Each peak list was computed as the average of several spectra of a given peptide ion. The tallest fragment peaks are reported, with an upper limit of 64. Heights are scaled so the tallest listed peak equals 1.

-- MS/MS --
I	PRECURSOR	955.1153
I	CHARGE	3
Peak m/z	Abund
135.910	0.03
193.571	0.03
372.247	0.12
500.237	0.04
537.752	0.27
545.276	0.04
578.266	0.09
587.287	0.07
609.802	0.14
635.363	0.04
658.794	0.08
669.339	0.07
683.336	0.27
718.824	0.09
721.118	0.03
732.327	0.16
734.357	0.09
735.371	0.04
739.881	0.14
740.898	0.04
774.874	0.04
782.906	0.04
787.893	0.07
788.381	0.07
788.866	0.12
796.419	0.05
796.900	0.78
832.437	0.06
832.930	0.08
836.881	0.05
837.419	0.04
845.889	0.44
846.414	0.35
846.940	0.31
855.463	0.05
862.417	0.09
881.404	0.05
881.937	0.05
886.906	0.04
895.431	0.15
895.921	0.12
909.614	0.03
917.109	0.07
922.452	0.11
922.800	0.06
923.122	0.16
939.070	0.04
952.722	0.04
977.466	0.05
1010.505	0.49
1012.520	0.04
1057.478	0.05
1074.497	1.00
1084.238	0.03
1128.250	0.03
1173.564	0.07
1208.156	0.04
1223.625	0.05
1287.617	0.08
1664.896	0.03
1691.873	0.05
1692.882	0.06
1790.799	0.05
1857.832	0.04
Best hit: [+144.1021]-ARPPS[+79.9663]EHSTEFLNVPDQGVAGM[+15.9949]QR 0.55 or [+144.1021]-ARPPSEHS[+79.9663]TEFLNVPDQGVAGM[+15.9949]QR 0.30 or [+144.1021]-ARPPSEHST[+79.9663]EFLNVPDQGVAGM[+15.9949]QR 0.10
Source protein: Unconventional myosin-If (Myo1f, P70248) | Position in protein: 999-1022 | Taxon: Mus musculus
Fragment ions (top candidate): 1074.497 y10 | 796.900 b13-H3PO4^2 | 1010.505 y10-CH4SO | 845.889 b13^2 | 683.336 b11-H3PO4^2 | 537.752 y10^2 | 923.122 precursor-H3PO4^3 13C2 | 732.327 b11^2 | 895.431 b14^2 | 739.881 b12-H3PO4^2 | 609.802 b10-H3PO4^2 | 788.866 b12^2 | 372.247 b2 | 895.921 b14^2 13C | 922.452 precursor-H3PO4^3 | 734.357 y7 | 578.266 y5 | 1287.617 y12 | 658.794 b10^2 | 587.287 y11^2 | 1173.564 y11 | 922.800 precursor-H3PO4^3 13C | 1692.882 b14-H3PO4 13C | 836.881 b13-H2O^2 | 977.466 y9 | 1691.873 b14-H3PO4 | 1057.478 y10-NH3 | 1223.625 y12-CH4SO | 886.906 b14-NH3^2 | 735.371 y7 13C | 500.237 b7^2 | 545.276 b9-H3PO4^2 | 635.363 b5-H3PO4

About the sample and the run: The sample originates from Mus musculus. Fragmentation mode: HCD.